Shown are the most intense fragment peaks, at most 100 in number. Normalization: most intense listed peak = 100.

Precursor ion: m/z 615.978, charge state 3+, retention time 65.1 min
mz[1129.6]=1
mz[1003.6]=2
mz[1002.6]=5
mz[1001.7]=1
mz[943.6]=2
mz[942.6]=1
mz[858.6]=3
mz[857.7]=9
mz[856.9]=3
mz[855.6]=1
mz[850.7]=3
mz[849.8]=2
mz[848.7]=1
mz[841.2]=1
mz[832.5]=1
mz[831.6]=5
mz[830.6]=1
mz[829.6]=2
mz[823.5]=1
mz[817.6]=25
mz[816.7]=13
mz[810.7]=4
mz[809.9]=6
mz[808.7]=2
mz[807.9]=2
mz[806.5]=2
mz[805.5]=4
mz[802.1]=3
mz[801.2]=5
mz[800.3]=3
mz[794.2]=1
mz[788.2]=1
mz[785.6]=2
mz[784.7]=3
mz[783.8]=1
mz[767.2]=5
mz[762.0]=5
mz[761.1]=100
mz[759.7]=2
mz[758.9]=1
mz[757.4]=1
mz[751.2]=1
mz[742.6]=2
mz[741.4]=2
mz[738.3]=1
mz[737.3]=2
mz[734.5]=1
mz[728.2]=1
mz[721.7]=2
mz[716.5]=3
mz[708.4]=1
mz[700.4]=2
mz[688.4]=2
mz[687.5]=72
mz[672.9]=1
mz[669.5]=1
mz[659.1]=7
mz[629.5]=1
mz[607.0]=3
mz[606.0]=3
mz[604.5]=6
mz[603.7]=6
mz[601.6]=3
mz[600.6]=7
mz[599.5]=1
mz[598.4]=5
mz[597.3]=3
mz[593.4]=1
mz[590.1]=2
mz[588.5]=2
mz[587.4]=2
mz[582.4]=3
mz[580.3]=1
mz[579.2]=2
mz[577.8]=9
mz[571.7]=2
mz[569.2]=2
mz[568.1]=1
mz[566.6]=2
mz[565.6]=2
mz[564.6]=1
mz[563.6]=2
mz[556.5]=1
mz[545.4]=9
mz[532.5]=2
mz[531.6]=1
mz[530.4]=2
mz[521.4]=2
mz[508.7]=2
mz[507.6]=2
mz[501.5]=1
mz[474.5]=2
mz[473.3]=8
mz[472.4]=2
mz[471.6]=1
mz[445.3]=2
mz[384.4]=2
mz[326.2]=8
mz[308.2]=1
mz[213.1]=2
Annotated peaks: b3 = 326.2, b4 = 473.3, b4+i = 474.5, y9^2 = 545.4, y15^3 = 577.8, y11^2 = 659.1, y12^2 = 687.5, y13^2 = 761.1, y7 = 805.5, y7+i = 806.5, y14^2 = 817.6, b15^2 = 850.7
Best match: DPIFGVQFHPESIMTK
Reliability: very strong, 99%
Modifications: none; Intensity explained: 54%; Bonds covered: 8 of 15; Observed mass: 1844.912 Da

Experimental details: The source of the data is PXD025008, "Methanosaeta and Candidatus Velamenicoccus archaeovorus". Digestion of the proteins employed trypsin. For these measurements the instrument was LTQ Orbitrap Velos and fragmentation was done by CID. The fragment scans are low resolution (about ±0.5 m/z).